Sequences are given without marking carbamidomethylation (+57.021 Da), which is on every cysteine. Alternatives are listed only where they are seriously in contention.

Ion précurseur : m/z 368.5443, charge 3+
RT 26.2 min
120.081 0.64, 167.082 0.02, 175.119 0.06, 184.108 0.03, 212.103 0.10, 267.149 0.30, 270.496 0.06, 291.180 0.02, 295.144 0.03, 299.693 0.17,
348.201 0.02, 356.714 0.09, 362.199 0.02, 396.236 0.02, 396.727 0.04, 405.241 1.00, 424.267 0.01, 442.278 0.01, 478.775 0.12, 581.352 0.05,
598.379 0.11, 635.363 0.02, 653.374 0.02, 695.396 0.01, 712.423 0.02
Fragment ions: y1 (175.119), y5 (598.379), y5^2+ (299.693), y6 (712.423), y6^2+ (356.714), y7^2+ (405.241), y7^3+ (270.496), y8^2+ (478.775), b2 (295.144), y5-NH3 (581.352), y5-NH3^2+ (291.180), y6-NH3 (695.396), y6-NH3^2+ (348.201), y7-NH3^2+ (396.727), a2 (267.149), int(PN-CO) (184.108), int(PN) (212.103), int(PGLR) (424.267), int(PNPGLR) (635.363), F immonium (120.081)
Match: FFPNPGLRR
Posterior probability: 99%
Not ruled out: none
Molecular formula: C52H78N16O11
Matched intensity: 97%
Bonds covered: 5 of 8
Source protein: Steroid 21-hydroxylase (CYP21A2, P08686)
Species: Homo sapiens
Stretches of unproven order: P5-R8

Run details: The biological source of the sample is Homo sapiens. The proteins underwent trypsin digestion. Fragmented using HCD.